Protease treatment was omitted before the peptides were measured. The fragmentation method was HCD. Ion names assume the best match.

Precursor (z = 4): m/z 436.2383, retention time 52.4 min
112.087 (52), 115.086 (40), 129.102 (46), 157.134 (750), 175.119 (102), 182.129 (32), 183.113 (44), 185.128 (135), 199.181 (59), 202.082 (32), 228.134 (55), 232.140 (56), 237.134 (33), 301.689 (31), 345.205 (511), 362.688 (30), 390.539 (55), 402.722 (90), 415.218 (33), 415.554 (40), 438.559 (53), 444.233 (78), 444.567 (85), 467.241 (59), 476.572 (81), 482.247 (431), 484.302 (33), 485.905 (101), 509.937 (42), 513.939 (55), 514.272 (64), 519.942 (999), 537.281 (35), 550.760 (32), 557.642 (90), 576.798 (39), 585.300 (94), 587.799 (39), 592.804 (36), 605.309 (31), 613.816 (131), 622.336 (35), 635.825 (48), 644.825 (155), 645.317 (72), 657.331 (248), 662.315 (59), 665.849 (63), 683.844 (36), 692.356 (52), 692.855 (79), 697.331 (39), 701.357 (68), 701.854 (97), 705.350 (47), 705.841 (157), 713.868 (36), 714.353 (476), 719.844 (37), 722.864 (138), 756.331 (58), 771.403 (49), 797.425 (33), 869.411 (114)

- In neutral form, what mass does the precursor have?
  It is 1740.924 Da, since (m/z − 1.00728) × 4 gives that value.

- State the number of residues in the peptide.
  Length: 16 residues.

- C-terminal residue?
  The residue is arginine (R).

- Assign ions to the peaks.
  112.087: imm R-17, 157.134: a2, 175.119: y1, 185.128: b2, 202.082: int NS, 228.134: int IN, 232.140: y2, 301.689: y5^2+, 345.205: y6^2+, 402.722: y7^2+, 415.218: y11^3+, 415.554: y11^3+ iso1, 444.233: y12^3+, 444.567: y12^3+ iso1, 467.241: y8^2+, 482.247: y13^3+, 484.302: y4-17, 519.942: y14^3+, 557.642: y15^3+, 585.300: y10-17^2+, 613.816: y11-17^2+, 622.336: y11^2+, 657.331: y12-17^2+, 665.849: y12^2+, 713.868: y13-18^2+, 714.353: y13-17^2+, 722.864: y13^2+

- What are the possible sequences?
  - AIINSGPREDSTRIGR (0.99)

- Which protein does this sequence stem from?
  Small ribosomal subunit protein uS7 (RPS5, P46782), residues 115 to 130.

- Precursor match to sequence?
  The theoretical m/z is 436.2380, which gives an error of +0.6 ppm.

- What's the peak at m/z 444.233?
  m/z 444.233, ion y12^3+, the last 12 residues (SGPREDSTRIGR), charge 3+.